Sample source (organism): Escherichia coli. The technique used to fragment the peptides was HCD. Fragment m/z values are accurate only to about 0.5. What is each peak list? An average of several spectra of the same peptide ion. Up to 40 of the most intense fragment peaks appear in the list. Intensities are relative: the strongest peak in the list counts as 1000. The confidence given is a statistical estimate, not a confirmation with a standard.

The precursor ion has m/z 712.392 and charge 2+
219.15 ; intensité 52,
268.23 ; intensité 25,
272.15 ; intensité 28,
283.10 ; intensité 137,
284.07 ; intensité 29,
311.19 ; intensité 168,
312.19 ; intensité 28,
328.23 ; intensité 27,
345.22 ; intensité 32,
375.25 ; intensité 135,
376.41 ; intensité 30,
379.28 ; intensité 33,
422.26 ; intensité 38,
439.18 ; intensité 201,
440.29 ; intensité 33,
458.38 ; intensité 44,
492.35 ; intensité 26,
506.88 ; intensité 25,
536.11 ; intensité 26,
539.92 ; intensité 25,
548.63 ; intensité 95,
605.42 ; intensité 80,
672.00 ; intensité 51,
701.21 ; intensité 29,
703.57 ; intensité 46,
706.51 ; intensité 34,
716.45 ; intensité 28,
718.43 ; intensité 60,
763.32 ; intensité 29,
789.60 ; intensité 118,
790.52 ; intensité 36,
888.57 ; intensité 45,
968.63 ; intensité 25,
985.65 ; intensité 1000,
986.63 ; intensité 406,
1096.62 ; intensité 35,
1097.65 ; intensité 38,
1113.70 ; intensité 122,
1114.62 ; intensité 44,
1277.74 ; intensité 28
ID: M(+15.99)YQPVALFIGLR
Probability correct: 99%
Modifications: oxidation on M1; Calculated mass: 1422.7693 Da; Bond coverage: 8 of 11; From protein: Lipoprotein-releasing system transmembrane protein LolC (lolC, P0ADC3); Protein positions: 1-12; Protein's organism: Escherichia coli
Peaks accounted for: 345.22 -> y3+ | 458.38 -> y4+ | 605.42 -> y5+ | 718.43 -> y6+ | 789.60 -> y7+ | 888.57 -> y8+ | 985.65 -> y9+ | 1113.70 -> y10+ | 311.19 -> b2+ | 439.18 -> b3+ | 536.11 -> b4+ | 328.23 -> y3-NH3+ | 968.63 -> y9-NH3+ | 1096.62 -> y10-NH3+ | 422.26 -> b3-NH3+ | 283.10 -> a2+ | 703.57 -> precursor-H2O++ | 790.52 -> y7+ M+1 | 986.63 -> y9+ M+1 | 1114.62 -> y10+ M+1